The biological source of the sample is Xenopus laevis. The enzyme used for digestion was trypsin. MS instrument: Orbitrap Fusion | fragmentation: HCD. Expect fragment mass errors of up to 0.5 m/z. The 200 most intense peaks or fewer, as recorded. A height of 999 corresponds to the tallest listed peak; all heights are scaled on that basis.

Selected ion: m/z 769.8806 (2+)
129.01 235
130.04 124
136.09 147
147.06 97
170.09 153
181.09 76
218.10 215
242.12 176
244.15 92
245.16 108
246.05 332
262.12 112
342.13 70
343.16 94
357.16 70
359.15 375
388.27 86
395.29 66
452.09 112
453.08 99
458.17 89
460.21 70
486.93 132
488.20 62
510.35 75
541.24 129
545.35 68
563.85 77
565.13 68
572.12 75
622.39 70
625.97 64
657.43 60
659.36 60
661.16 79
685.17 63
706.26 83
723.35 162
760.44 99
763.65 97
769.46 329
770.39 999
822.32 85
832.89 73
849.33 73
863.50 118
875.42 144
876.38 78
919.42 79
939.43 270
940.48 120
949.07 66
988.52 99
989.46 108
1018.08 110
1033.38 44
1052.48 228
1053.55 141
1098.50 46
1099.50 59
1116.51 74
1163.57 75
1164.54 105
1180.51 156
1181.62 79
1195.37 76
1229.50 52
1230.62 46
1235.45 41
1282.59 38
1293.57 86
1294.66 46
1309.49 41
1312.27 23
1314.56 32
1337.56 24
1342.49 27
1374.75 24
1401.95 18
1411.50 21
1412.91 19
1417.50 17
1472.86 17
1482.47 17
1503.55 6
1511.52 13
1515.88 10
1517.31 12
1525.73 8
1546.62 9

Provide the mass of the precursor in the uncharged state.
A neutral mass of 1537.747 Da follows from (m/z − 1.00728) × 2.

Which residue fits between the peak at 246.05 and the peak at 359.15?
The interval measures 113.10 and matches leucine or isoleucine (L/I), residue mass 113.08.

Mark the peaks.
y1 +K (147.06) | y3 +M[+15.9949]T (395.29) | y4 +G (452.09) | y5 +I (565.13) | y6 +G (622.39) | y7 +T (723.35) | y9 +TD (939.43) | y10 +I (1052.48) | y11 +Q (1180.51) | y12 +L (1293.57) | b2 +NM (246.05) | b3 +L (359.15) | y1-H2O (129.01) | y7-NH3 (706.26) | y11-NH3 (1163.57) | b3-NH3 (342.13) | b13-H2O (1374.75) | a2 (218.10) | a11 (1116.51) | y9 13C (940.48) | y10 13C (1053.55) | y11 13C (1181.62) | y12 13C (1294.66)

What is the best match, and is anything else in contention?
1) NMLQITDTGIGM[+15.9949]TK [99%]

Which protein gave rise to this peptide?
Endoplasmin (hsp90b1.S, Q6PAE3), residues 143 to 156; number of other genes with the same peptide: 1.

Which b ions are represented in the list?
b2 and b3.